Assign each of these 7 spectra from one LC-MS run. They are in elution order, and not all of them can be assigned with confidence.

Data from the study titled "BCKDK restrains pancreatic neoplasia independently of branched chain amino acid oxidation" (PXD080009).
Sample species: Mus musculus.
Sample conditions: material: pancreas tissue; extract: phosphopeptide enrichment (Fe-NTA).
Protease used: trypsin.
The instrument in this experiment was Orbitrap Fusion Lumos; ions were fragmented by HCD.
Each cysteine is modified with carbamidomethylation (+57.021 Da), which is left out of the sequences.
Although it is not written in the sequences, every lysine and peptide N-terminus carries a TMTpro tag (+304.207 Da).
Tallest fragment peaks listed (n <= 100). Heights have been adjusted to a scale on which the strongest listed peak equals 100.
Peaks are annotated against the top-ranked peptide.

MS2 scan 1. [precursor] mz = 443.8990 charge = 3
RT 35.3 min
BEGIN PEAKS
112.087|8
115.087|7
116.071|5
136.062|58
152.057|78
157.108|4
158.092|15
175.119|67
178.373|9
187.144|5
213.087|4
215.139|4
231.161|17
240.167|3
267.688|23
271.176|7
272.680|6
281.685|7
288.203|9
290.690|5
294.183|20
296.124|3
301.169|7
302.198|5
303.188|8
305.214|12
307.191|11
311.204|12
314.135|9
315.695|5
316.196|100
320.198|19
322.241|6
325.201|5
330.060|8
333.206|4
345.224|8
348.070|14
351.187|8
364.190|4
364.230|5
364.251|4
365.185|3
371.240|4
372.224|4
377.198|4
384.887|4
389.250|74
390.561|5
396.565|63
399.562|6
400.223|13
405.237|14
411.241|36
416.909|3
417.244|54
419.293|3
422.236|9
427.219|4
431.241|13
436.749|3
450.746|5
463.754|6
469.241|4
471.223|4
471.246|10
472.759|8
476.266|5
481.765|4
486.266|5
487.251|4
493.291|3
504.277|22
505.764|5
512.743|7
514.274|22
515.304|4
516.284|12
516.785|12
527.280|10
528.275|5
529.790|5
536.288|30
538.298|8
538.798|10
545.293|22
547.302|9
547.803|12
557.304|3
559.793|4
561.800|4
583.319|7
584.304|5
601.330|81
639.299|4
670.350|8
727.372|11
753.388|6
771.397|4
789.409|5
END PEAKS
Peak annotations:
175.119: y1
288.203: y2
389.250: y3
504.277: y4
601.330: y5
301.169: y5 2+
231.161: b1 2+
281.685: b2 2+
365.185: b3 2+
471.223: b5 2+
157.108: y1-H2O
158.092: y1-NH3
271.176: y2-NH3
371.240: y3-H2O
372.224: y3-NH3
486.266: y4-H2O
487.251: y4-NH3
583.319: y5-H2O
584.304: y5-NH3
670.350: y6-H3PO4
771.397: y7-H3PO4
272.680: b2-H2O 2+
316.196: b3-H3PO4 2+
422.236: b5-H3PO4 2+
472.759: b6-H3PO4 2+
512.743: b6-H2O 2+
411.241: precursor-H3PO4 3+
296.124: int PDT-H2O
314.135: int PDT
427.219: int PDTL
112.087: immonium R-NH3
305.214: whole tag
Peptide candidates:
1) RTS[Phospho]PDTLR: 95%
Mods: phosphorylation on S3 | Elemental formula: C46[13C]7H94N15[15N]2O20P | Intensity explained: 42% | Termini: one end was not made by the enzyme

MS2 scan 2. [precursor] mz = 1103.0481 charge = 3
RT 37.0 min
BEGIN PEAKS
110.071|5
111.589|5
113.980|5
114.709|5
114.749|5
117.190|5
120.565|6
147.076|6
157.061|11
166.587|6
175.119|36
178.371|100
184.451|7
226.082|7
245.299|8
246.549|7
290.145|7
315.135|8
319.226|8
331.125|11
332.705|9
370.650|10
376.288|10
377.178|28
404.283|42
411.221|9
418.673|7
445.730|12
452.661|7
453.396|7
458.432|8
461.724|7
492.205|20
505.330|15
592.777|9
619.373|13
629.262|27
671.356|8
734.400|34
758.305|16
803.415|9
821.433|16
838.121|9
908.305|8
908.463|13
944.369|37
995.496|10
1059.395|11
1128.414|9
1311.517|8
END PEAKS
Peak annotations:
175.119: y1
290.145: y2
377.178: y3
492.205: y4
629.262: y5
315.135: y5 2+
758.305: y6
944.369: y8
1059.395: y9
404.283: b1
505.330: b2
619.373: b3
734.400: b4
821.433: b5
908.463: b6
995.496: b7
370.650: y6-H2O 2+
1128.414: y10-H3PO4
803.415: b5-H2O
376.288: a1
331.125: int TND
110.071: immonium H
Peptide candidates:
1) VTNDSSSSS[Phospho]S[Phospho]SSSSDSDS[Phospho]DGEEHDSDR: 20%
2) VTNDSSSS[Phospho]S[Phospho]SSSSSDSDS[Phospho]DGEEHDSDR: 20%
3) VTNDSSSS[Phospho]SS[Phospho]SSSSDSDS[Phospho]DGEEHDSDR: 15%
4) something unlisted: 45%
The peaks do not settle the modification site.

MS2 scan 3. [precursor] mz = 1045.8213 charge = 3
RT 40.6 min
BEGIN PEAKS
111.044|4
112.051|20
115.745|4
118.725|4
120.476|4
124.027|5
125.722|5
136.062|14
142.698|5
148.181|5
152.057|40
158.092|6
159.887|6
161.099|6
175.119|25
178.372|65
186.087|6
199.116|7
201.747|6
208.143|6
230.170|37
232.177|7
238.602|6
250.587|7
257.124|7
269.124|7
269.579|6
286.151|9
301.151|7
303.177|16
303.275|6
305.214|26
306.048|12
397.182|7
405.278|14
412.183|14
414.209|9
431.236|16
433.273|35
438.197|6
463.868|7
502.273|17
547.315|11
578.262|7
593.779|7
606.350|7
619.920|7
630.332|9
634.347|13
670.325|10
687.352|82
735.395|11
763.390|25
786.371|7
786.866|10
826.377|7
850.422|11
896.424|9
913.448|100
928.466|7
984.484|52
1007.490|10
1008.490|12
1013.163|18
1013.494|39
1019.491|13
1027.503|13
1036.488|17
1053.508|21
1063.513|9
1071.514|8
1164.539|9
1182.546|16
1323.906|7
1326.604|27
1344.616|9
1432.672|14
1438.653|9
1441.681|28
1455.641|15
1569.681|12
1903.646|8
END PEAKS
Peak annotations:
175.119: y1
303.177: y2
431.236: y3
502.273: y4
630.332: y5
687.352: y6
913.448: y8
984.484: y9
433.273: b1
547.315: b2
634.347: b3
763.390: b4
850.422: b5
1036.488: b7
928.466: b12 2+
158.092: y1-NH3
286.151: y2-NH3
414.209: y3-NH3
670.325: y6-NH3
896.424: y8-NH3
1053.508: y10-H3PO4
1182.546: y11-H3PO4
1326.604: y13-H3PO4
1455.641: y14-H3PO4
1569.681: y15-H3PO4
1027.503: b14-H3PO4 2+
405.278: a1
606.350: a3
735.395: a4
1008.490: a7
1013.163: precursor-H3PO4 3+
186.087: int GQ
257.124: int QQ
412.183: int PEGQ
305.214: whole tag
1013.494: precursor-H3PO4 3+ 13C
Peptide candidates:
1) QNSESGEKNEGSES[Phospho]APEGQAQQR: 90%
2) QNSESGEKNEGS[Phospho]ESAPEGQAQQR: 5%
The peaks do not settle the modification site.
Mods: phosphorylation on S14 | Elemental formula: C110[13C]14H202N35[15N]4O53P | Intensity explained: 60% | Termini: one end was not made by the enzyme

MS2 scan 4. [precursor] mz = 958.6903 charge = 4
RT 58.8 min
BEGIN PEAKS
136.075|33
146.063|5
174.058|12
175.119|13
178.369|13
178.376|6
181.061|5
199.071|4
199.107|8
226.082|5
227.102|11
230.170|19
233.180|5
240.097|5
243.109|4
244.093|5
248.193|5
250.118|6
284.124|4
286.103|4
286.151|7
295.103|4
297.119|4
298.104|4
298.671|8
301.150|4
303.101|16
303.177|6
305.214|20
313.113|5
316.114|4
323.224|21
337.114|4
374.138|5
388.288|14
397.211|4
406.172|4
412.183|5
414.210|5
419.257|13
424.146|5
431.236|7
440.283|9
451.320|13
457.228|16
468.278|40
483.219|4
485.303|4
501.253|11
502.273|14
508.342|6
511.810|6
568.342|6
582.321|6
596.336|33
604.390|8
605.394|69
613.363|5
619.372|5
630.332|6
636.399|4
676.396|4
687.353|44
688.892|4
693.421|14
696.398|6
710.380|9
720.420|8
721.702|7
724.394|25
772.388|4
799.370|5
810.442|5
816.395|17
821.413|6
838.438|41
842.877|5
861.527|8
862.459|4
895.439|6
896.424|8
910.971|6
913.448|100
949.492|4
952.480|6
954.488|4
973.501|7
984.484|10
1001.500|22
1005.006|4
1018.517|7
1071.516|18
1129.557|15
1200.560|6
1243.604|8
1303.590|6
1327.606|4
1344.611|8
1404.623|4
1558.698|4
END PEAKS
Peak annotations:
175.119: y1
303.177: y2
431.236: y3
502.273: y4
630.332: y5
687.353: y6
816.395: y7
913.448: y8
457.228: y8 2+
984.484: y9
1071.516: y10
1200.560: y11
1344.611: y13
468.278: b1
596.336: b2
724.394: b3
838.438: b4
1001.500: b5
1129.557: b6
1243.604: b7
286.151: y2-NH3
414.210: y3-NH3
799.370: y7-NH3
895.439: y8-H2O
896.424: y8-NH3
821.413: b4-NH3
440.283: a1
568.342: a2
696.398: a3
810.442: a4
973.501: a5
199.107: int PE-CO
226.082: int NE-H2O
227.102: int PE
243.109: int QN
244.093: int NE
284.124: int PEG
406.172: int QNY
412.183: int PEGQ
483.219: int PEGQA
619.372: int GEK
676.396: int EKN
136.075: immonium Y
305.214: whole tag
Peptide candidates:
1) YQQNYQNS[Phospho]ESGEKNEGSESAPEGQAQQR: 45%
2) YQQNYQNSES[Phospho]GEKNEGSESAPEGQAQQR: 45%
The peaks do not settle the modification site.

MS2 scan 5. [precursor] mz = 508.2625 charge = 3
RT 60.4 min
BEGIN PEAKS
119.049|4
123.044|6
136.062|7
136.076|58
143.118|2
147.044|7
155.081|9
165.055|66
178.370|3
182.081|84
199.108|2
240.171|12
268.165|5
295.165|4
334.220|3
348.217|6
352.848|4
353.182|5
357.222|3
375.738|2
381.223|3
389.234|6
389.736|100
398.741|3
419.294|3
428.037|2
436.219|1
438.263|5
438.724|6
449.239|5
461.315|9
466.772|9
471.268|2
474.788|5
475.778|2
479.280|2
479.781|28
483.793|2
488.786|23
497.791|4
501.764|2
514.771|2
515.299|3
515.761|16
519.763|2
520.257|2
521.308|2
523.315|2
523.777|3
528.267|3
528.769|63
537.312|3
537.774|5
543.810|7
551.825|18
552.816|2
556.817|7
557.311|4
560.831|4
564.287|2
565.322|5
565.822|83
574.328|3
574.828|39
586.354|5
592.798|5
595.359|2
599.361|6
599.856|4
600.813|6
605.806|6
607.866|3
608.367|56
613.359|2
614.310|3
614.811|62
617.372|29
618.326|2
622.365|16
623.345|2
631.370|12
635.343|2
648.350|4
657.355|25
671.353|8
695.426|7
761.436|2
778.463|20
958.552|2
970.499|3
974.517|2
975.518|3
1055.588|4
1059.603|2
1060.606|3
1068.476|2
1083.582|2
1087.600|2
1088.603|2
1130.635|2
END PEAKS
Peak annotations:
182.081: y1
295.165: y2
449.239: y4
461.315: b1
695.426: b3
348.217: b3 2+
438.724: b4 2+
537.774: b6 2+
614.811: b8 2+
671.353: b9 2+
778.463: b4-H3PO4
389.736: b4-H3PO4 2+
438.263: b5-H3PO4 2+
488.786: b6-H3PO4 2+
528.769: b6-H2O 2+
537.312: b7-H3PO4 2+
1130.635: b8-H3PO4
565.822: b8-H3PO4 2+
605.806: b8-H2O 2+
622.365: b9-H3PO4 2+
155.081: int PG
199.108: int PT
268.165: int PGI
353.182: int PTPG
136.076: immonium Y
Peptide candidates:
1) RPHT[Phospho]PTPGIY: 99%
Mods: phosphorylation on T4 | Elemental formula: C60[13C]7H105N16[15N]2O20P | Intensity explained: 54% | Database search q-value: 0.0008 | Termini: one end was not made by the enzyme

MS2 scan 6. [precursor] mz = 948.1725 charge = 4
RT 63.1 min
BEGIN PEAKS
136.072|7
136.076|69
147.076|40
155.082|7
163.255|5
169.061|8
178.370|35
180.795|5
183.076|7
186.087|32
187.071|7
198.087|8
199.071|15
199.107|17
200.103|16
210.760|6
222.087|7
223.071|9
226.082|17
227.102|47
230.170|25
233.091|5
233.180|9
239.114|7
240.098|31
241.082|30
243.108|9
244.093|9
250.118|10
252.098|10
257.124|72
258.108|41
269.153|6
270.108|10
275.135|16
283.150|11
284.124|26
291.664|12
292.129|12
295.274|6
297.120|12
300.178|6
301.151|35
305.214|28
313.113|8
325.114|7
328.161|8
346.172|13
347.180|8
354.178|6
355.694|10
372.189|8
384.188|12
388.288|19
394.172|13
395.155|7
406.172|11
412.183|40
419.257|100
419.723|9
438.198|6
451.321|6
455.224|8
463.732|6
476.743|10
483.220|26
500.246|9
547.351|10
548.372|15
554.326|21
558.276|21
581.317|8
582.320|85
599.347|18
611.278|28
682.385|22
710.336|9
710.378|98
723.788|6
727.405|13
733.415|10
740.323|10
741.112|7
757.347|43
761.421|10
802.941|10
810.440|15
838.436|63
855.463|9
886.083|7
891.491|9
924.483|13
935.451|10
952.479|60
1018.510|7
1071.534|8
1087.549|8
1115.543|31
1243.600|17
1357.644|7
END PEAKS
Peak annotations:
147.076: y1
275.135: y2
346.172: y3
757.347: y7
419.257: b1
582.320: b2
710.378: b3
838.436: b4
952.479: b5
1115.543: b6
1243.600: b7
1357.644: b8
257.124: y2-H2O
258.108: y2-NH3
328.161: y3-H2O
740.323: y7-NH3
935.451: b5-NH3
554.326: a2
682.385: a3
810.440: a4
924.483: a5
1087.549: a6
169.061: int GE-H2O
186.087: int GQ
187.071: int GE
199.107: int PE-CO
200.103: int QA
226.082: int NE-H2O
227.102: int PE
243.108: int QN
244.093: int NE
284.124: int PEG
292.129: int YQ
406.172: int QNY
412.183: int PEGQ
483.220: int PEGQA
547.351: int KN
611.278: int PEGQAQ
733.415: int GEKN
136.076: immonium Y
305.214: whole tag
Peptide candidates:
1) NYQQNYQNS[Phospho]ESGEKNEGSESAPEGQAQQ: 35%
2) NYQQNYQNSESGEKNEGSES[Phospho]APEGQAQQ: 20%
3) NYQQNYQNSESGEKNEGS[Phospho]ESAPEGQAQQ: 20%
4) NYQQNYQNSES[Phospho]GEKNEGSESAPEGQAQQ: 15%
The peaks do not settle the modification site.

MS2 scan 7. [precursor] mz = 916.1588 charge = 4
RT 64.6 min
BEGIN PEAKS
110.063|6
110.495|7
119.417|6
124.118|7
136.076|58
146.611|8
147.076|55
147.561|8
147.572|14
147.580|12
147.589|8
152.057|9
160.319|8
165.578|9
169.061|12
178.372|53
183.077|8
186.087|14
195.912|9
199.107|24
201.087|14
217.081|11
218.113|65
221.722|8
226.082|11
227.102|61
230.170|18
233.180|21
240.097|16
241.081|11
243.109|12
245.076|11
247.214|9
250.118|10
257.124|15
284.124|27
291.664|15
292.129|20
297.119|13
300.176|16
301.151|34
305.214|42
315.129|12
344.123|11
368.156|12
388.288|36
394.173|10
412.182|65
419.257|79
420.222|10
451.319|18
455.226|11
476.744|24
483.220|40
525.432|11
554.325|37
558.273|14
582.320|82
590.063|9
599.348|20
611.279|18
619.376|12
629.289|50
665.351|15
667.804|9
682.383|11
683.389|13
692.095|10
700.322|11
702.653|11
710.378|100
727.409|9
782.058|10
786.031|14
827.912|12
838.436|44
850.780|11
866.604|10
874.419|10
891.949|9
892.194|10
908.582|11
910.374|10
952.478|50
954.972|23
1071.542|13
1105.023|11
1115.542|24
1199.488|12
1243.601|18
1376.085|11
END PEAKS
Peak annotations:
147.076: y1
218.113: y2
629.289: y6
700.322: y7
419.257: b1
582.320: b2
710.378: b3
838.436: b4
952.478: b5
1115.542: b6
1243.601: b7
201.087: y2-NH3
611.279: y6-H2O
554.325: a2
682.383: a3
257.124: int GQA
284.124: int PEG
297.119: int EGQ-H2O
315.129: int EGQ
412.182: int PEGQ
483.220: int PEGQA
619.376: int GEK
136.076: immonium Y
305.214: whole tag
Peptide candidates:
1) NYQQNYQNS[Phospho]ESGEKNEGSESAPEGQAQ: 35%
2) NYQQNYQNSESGEKNEGSES[Phospho]APEGQAQ: 20%
3) NYQQNYQNSESGEKNEGS[Phospho]ESAPEGQAQ: 20%
4) NYQQNYQNSES[Phospho]GEKNEGSESAPEGQAQ: 15%
The peaks do not settle the modification site.